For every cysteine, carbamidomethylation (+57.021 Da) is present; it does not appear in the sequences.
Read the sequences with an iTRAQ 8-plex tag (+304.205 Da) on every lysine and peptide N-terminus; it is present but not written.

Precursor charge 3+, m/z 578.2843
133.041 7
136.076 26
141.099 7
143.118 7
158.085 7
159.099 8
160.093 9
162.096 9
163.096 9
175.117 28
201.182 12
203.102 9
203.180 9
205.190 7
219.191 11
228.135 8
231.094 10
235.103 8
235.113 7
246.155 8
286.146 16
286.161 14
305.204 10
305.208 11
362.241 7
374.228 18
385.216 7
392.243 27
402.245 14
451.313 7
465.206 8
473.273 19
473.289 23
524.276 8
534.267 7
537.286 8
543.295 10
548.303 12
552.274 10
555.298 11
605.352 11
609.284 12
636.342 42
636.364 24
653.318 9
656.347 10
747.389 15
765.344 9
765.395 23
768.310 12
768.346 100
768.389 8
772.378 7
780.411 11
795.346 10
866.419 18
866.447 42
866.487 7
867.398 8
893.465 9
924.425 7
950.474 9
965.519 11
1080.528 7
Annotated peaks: 175.117 -> y1 | 402.245 -> y3 | 473.289 -> y4 | 636.342 -> y5 | 765.395 -> y6 | 866.447 -> y7 | 965.519 -> y8 | 1080.528 -> y9 | 392.243 -> b1 | 552.274 -> b2 | 653.318 -> b3 | 768.346 -> b4 | 286.146 -> y2-NH3 | 385.216 -> y3-NH3 | 747.389 -> y6-H2O | 534.267 -> b2-H2O | 950.474 -> b6-H2O | 524.276 -> a2 | 228.135 -> int. VQ | 133.041 -> Imm-C(cam) | 136.076 -> Imm-Y
Putative IDs: {"SCTDVTEYAVQR": "99%"}
Mods: only the fixed ones; Mass error: -5.4 ppm; Share of listed intensity explained: 50%; Bond coverage: 10 of 11; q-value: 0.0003; Protein: PH domain-containing protein (DEF6, A0ABI8A342); Taxon: Felis catus; Neutral mass: 1731.831 Da

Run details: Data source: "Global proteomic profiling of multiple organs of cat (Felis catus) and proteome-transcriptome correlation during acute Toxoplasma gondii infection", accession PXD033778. Sampled organism(s): Felis catus. Conditions of this sample: time: 7 days post-infection. Proteins were subjected to digestion with trypsin. What were the spectra measured on? TripleTOF 5600.